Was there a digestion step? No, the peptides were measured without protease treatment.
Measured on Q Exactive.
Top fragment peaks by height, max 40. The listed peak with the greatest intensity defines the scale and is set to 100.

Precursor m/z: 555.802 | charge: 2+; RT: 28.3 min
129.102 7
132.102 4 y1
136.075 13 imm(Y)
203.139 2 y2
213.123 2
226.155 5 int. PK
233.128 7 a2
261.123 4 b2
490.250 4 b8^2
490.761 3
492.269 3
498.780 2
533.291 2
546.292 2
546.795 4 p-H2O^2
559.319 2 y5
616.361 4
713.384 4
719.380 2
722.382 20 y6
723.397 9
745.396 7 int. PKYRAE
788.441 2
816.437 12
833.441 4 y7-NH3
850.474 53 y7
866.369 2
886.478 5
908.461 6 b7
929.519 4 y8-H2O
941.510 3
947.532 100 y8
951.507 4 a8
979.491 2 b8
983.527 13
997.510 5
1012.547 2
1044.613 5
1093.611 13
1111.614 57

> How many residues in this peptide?
Residues: 9.

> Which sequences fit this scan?
YPKYRAEAL 0.99